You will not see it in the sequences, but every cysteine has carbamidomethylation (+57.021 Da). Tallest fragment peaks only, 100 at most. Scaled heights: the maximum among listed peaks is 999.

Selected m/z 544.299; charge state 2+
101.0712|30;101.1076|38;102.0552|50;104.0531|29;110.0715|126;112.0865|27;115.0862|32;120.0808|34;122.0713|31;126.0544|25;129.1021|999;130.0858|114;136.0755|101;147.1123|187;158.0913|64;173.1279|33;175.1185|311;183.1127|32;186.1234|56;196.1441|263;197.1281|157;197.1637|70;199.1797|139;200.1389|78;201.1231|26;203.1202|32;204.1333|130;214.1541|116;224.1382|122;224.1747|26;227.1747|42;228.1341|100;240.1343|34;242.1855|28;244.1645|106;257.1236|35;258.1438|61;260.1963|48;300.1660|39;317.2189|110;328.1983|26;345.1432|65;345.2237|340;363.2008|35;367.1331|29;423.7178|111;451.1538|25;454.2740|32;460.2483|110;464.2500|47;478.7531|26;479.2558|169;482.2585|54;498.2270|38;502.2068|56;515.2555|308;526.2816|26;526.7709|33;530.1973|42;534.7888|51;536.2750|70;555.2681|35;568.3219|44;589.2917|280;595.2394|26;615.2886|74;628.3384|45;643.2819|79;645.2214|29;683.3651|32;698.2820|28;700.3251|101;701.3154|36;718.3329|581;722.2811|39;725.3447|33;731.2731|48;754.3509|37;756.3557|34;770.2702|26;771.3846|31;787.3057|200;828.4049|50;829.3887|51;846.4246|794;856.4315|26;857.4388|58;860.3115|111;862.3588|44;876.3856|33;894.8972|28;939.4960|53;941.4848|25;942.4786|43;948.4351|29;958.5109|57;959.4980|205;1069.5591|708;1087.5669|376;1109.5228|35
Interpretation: KLYDNHLGK
Posterior probability: 99%
Modified residues: none
Chemical formula: C49H78N14O14
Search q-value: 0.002
Residues the ladder does not order: Y3-D4
Interpreted peaks: {"147.11": "y(1)", "204.13": "y(2)", "317.22": "y(3)", "454.27": "y(4)", "568.32": "y(5)", "846.42": "y(7)", "959.50": "y(8)", "242.19": "b(2)", "771.38": "b(6)", "941.48": "b(8)", "129.10": "y(1)-H2O", "130.09": "y(1)-NH3", "186.12": "y(2)-H2O", "828.40": "y(7)-H2O", "829.39": "y(7)-NH3", "942.48": "y(8)-NH3", "224.17": "b(2)-H2O", "754.35": "b(6)-NH3", "101.11": "a(1)", "530.20": "YDNH internal", "110.07": "immonium H", "136.08": "immonium Y"}

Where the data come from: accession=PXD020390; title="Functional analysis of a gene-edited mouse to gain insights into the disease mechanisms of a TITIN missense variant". The sample was sourced from Mus musculus. Heart proteins fractionated into myofilament and cytoplasmic fractions; digestion on S-Trap 96-well plates following the manufacturer's protocol; LC-MS/MS on a Q Exactive. Sample conditions: material: heart. Protease: trypsin. Acquisition was done on Q Exactive.